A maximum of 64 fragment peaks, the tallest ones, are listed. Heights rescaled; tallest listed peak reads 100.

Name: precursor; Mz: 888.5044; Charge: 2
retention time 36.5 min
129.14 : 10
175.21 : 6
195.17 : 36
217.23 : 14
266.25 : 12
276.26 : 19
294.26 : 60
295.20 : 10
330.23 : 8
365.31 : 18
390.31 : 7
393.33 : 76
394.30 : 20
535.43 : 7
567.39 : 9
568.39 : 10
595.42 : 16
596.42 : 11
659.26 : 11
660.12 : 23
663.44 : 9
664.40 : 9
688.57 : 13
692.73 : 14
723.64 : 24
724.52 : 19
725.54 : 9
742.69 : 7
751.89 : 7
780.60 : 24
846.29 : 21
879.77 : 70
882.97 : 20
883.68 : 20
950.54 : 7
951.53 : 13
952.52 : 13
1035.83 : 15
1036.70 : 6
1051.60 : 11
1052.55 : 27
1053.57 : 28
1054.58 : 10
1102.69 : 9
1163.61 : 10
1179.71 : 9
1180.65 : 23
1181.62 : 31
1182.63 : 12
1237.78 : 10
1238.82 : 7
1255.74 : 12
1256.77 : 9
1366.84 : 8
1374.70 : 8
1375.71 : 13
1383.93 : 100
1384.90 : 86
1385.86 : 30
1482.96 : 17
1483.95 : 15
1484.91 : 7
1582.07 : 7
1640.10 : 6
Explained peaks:
1383.93 y11
1384.90 y11 isotope
393.33 b4
879.77 p-H2O^2
294.26 b3
195.17 b2
394.30 b4 isotope
276.26 b3-H2O
365.31 a4
1482.96 y12
1483.95 y12 isotope
692.73 y11^2
266.25 a3
1051.60 b10-H2O
129.14 y1-H2O
1102.69 y8
1366.84 y11-NH3
535.43 b10^2
1582.07 y13
Candidates, best first:
* HGVVPLATYMRIYKK [90%]
Modifications: none
Formula: C83H134N22O19S
Calculated monoisotopic mass: 1774.9916 Da
Mass error: +1.5 ppm
Matched intensity: 49%
Bonds covered: 5 of 14
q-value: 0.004
Protein match: Large ribosomal subunit protein eL21 (RPL21, P46778)
Precursor neutral mass: 1774.994 Da

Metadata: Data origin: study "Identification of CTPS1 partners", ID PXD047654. Species of origin: Homo sapiens. Experimental condition: strain: HEK293T; material: cells; extract: GFP-Trap immunoprecipitate, on-bead tryptic digest. Protease for the digest: trypsin. The peptide ions were fragmented by HCD; the mass spectrometer was Orbitrap Fusion. Low-resolution MS/MS; allow 0.5 m/z on fragment masses.